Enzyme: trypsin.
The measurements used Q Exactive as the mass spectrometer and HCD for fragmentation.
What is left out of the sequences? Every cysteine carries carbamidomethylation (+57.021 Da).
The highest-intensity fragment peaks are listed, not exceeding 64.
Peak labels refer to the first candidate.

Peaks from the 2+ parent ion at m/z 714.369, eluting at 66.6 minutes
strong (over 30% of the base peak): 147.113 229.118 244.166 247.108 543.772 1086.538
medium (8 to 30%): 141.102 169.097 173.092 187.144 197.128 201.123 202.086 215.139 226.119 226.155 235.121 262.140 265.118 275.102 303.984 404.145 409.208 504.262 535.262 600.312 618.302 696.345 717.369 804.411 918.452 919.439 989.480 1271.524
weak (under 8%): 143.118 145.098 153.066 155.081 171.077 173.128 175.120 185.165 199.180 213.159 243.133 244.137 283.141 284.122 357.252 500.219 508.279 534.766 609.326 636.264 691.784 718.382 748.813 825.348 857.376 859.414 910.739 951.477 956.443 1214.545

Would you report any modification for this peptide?
Modifications to report: none.

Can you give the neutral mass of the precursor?
1426.723 Da = 2 × (m/z − 1.00728).

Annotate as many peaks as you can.
y1 +R = 175.12; y4 +PMT = 504.26; y5 +N = 618.30; y6 +V = 717.37; y7 +S = 804.41; y8 +N = 918.45; y9 +A = 989.48; y10 +P = 1086.54; y10(2+) = 543.77; y11(2+) +L = 600.31; b2 +DL = 229.12; y10-H2O(2+) = 534.77; y10-NH3(2+) = 535.26; a2 = 201.12; internal PAN = 283.14

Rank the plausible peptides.
  DLLPANSVNPMTR, near certain